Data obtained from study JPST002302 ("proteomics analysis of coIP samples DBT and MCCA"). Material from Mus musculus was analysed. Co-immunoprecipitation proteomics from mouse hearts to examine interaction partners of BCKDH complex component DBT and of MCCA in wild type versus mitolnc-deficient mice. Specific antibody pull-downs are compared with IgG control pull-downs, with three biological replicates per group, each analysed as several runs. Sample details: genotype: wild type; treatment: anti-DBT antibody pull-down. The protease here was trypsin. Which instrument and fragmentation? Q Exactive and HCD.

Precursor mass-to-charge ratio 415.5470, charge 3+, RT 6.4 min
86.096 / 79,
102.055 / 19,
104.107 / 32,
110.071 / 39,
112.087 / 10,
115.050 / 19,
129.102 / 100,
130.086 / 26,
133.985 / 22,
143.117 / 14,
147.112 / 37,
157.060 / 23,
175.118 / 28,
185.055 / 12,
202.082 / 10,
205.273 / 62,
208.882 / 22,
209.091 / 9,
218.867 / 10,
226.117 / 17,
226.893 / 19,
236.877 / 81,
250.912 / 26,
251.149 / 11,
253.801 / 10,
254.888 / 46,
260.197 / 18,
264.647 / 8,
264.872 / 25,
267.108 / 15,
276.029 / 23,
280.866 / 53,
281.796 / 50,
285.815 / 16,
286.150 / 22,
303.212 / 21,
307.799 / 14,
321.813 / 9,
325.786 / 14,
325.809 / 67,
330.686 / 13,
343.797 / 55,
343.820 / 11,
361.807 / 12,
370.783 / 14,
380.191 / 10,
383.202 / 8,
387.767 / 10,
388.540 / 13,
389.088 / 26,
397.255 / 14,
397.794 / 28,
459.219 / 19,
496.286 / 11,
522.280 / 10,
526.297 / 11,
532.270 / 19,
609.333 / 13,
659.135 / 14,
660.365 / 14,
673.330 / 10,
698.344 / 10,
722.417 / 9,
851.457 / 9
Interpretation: SNKEIM(ox)EHIK - 99%
Mods: oxidation on M6 | Calculated monoisotopic mass: 1243.6231 Da | Precursor error: -3.1 ppm | Intensity explained: 29% | Source protein: Small ribosomal subunit protein mS25 (Mrps25, Q9D125) | Position in protein: 94-103 | Neutral mass: 1243.619 Da | Stretches of unproven order: S1-N2, K3-E4
Labelled peaks: [(86.10, "imm(L/I)"), (102.06, "imm(E)"), (110.07, "imm(H)"), (129.10, "y1-H2O"), (130.09, "y1-NH3"), (147.11, "y1"), (185.06, "b2-NH3"), (202.08, "b2"), (260.20, "y2"), (397.26, "y3"), (459.22, "b4"), (522.28, "y8²⁺"), (526.30, "y4"), (609.33, "y5-CH4SO"), (673.33, "y5"), (722.42, "y6-CH4SO"), (851.46, "y7-CH4SO")]